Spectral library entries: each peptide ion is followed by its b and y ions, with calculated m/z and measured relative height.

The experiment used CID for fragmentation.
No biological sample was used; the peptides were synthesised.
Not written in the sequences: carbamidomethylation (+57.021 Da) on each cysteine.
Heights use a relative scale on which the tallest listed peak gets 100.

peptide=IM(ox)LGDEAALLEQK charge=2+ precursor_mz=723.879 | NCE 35
261.127;16 b2
275.171;7 y2
374.211;11 b3
386.732;20 y7^2
404.214;18 y3
431.232;2 b4
517.298;39 y4
546.259;11 b5
593.819;3 y11^2
630.382;26 y5
667.337;16 y12^2
675.302;7 b6
701.419;23 y6
746.339;7 b7
772.456;19 y7
817.376;12 b8
901.499;18 y8
930.460;27 b9
1016.526;11 y9
1043.544;25 b10
1073.547;46 y10
1172.587;10 b11
1186.631;100 y11
1300.645;5 b12

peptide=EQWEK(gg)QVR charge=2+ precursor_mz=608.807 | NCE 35
175.119;17 y1
258.108;18 b2
274.187;30 y2
387.217;2 y5^2
402.246;75 y3
408.188;3 b5^2
444.188;7 b3
472.217;5 b6^2
480.257;100 y6^2
544.286;15 y7^2
573.230;9 b4
644.384;81 y4
773.426;64 y5
815.368;7 b5
943.427;4 b6
959.506;89 y6
1042.495;21 b7

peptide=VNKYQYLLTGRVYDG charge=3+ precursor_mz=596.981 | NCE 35
191.066;6 y2
214.119;1 b2
342.214;5 b3
354.130;6 y3
384.188;12 y7^2
398.703;4 b6^2
440.730;24 y8^2
453.198;5 y4
455.245;19 b7^2
497.272;5 y9^2
505.277;3 b4
511.787;32 b8^2
562.311;36 b9^2
578.803;9 y10^2
590.822;7 b10^2
609.299;3 y5
633.336;5 b5
642.833;1 y11^2
666.321;48 y6
668.872;10 b11^2
718.406;41 b12^2
724.364;2 y12^2
767.368;60 y7
788.412;8 y13^2
796.399;7 b6
799.938;100 b13^2
845.433;3 y14^2
857.452;12 b14^2
880.452;28 y8
909.483;14 b7
993.536;3 y9
1022.567;6 b8

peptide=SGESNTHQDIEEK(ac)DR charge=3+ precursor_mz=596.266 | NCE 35
175.119;2 y1
274.103;8 b3
290.146;10 y2
295.151;2 y4^2
357.146;7 b7^2
359.672;6 y5^2
361.135;2 b4
416.214;6 y6^2
421.175;2 b8^2
460.251;18 y3
475.178;4 b5
478.689;20 b9^2
535.231;28 b10^2
537.757;7 y8^2
576.226;2 b6
589.294;37 y4
606.286;8 y9^2
656.810;22 y10^2
664.273;7 b12^2
713.285;19 b7
718.337;81 y5
749.326;13 b13^2
757.348;100 y12^2
806.840;4 b14^2
821.869;50 y13^2
831.421;7 y6
841.344;5 b8
850.380;18 y14^2
946.448;3 y7
956.370;12 b9
1069.454;8 b10
1074.506;1 y8
1198.497;1 b11

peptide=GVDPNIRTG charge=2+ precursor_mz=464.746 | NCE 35
157.097;17 b2
177.087;3 y2
272.124;35 b3
329.188;40 y6^2
333.188;16 y3
369.177;2 b4
386.701;100 y7^2
427.230;9 b8^2
436.235;1 y8^2
446.272;14 y4
483.220;1 b5
560.315;4 y5
596.304;12 b6
657.368;77 y6
752.405;5 b7
772.395;50 y7

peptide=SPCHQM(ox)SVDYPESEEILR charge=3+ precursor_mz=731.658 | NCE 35
288.203;4 y2
379.141;2 b6^2
401.287;4 y3
422.657;2 b7^2
472.192;12 b8^2
482.182;2 b4
486.753;74 y8^2
529.705;23 b9^2
530.330;23 y4
568.285;35 y9^2
610.240;3 b5
611.237;60 b10^2
625.799;2 y10^2
659.372;14 y5
675.333;4 y11^2
718.849;1 y12^2
724.284;4 b12^2
746.404;26 y6
757.276;5 b6
767.800;3 b13^2
792.367;8 y13^2
832.322;6 b14^2
844.308;3 b7
856.396;2 y14^2
875.447;18 y7
896.843;3 b15^2
924.925;2 y15^2
943.376;8 b8
953.385;8 b16^2
972.500;100 y8
1009.927;9 b17^2
1058.403;19 b9
1135.563;13 y9
1221.466;34 b10
1250.590;16 y10

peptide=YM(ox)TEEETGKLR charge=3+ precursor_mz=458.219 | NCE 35
175.119;1 y1
288.203;14 y2
311.106;11 b2
352.208;6 y6^2
412.154;2 b3
416.298;1 y3
416.730;9 y7^2
473.319;5 y4
481.251;7 y8^2
531.775;100 y9^2
541.196;1 b4
574.367;4 y5
605.293;30 y10^2
670.239;2 b5
703.410;2 y6
799.281;1 b6
832.452;2 y7

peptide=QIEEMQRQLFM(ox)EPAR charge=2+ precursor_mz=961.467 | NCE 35
343.209;50 y3
711.853;33 y11^2
776.374;100 y12^2
897.437;33 y14^2
1579.724;33 b12

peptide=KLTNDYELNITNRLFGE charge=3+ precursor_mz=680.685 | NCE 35
205.082;4 y2
352.150;7 y3
418.717;2 y7^2
465.234;2 y4
475.259;2 y8^2
532.280;1 y9^2
546.272;4 b9^2
588.822;3 y10^2
602.814;7 b10^2
621.336;1 y5
653.344;5 y11^2
735.378;5 y6
788.410;11 b13^2
836.426;16 y7
844.952;54 b14^2
864.410;2 b7
918.486;100 b15^2
946.997;18 b16^2
949.510;2 y8
977.494;2 b8
1091.537;3 b9

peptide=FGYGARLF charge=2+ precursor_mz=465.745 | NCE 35
166.086;9 y1
205.097;23 b2
279.170;6 y2
326.664;1 b6^2
363.700;67 y6^2
368.160;31 b3
383.206;7 b7^2
392.211;2 y7^2
425.182;9 b4
435.271;16 y3
496.219;6 b5
506.309;15 y4
563.330;100 y5
652.320;8 b6
726.393;64 y6
765.404;25 b7
783.415;28 y7

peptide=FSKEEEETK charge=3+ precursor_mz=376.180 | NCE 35
147.113;3 y1
189.105;2 y3^2
235.108;7 b2
246.626;3 b4^2
248.160;17 y2
253.626;1 y4^2
311.148;10 b5^2
318.148;3 y5^2
363.203;5 b3
375.669;2 b6^2
382.669;1 y6^2
440.190;17 b7^2
446.717;33 y7^2
490.714;100 b8^2
492.245;3 b4
506.246;9 y4
635.288;2 y5
764.331;4 y6

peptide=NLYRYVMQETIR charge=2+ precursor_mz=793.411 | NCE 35
228.134;3 b2
288.203;6 y2
389.251;41 y3
391.198;18 b3
405.219;6 b6^2
470.739;3 b7^2
518.293;21 y4
520.266;3 y8^2
534.768;6 b8^2
547.299;32 b4
598.316;12 y9^2
599.290;12 b9^2
646.352;32 y5
649.814;15 b10^2
679.848;35 y10^2
706.356;15 b11^2
710.362;15 b5
736.390;12 y11^2
777.392;76 y6
809.430;26 b6
876.461;50 y7
940.471;41 b7
1039.524;100 y8
1068.530;32 b8
1197.572;59 b9
1298.620;21 b10
1411.704;44 b11

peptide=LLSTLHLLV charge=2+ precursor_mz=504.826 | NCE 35
227.175;33 b2
231.170;4 y2
314.207;4 b3
344.254;1 y3
389.745;5 b7^2
391.742;2 y7^2
415.255;2 b4
446.287;59 b8^2
448.284;2 y8^2
481.313;9 y4
528.339;2 b5
594.397;4 y5
665.398;10 b6
695.445;8 y6
778.482;16 b7
782.477;100 y7
891.566;36 b8
895.561;3 y8

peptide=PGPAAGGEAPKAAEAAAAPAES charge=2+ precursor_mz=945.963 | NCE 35
323.171;2 b4
394.208;4 b5
403.182;35 y4
451.230;2 b6
467.243;2 b11^2
474.219;10 y5
508.251;2 b7
538.280;2 b13^2
545.257;2 y6
616.294;2 y7
637.294;14 b8
638.320;4 b15^2
673.839;3 b16^2
687.331;3 y8
692.341;1 y15^2
708.331;30 b9
709.357;16 b17^2
744.876;27 b18^2
793.402;5 b19^2
805.384;2 b10
816.373;2 y9
820.400;3 y19^2
828.921;8 b20^2
868.926;2 y20^2
893.442;31 b21^2
933.479;2 b11
1004.516;6 b12
1075.553;8 b13
1183.595;10 y13
1204.596;8 b14
1254.632;5 y14
1275.633;9 b15
1346.670;15 b16
1417.707;25 b17
1440.697;2 y16
1488.744;100 b18
1497.718;5 y17
1568.755;1 y18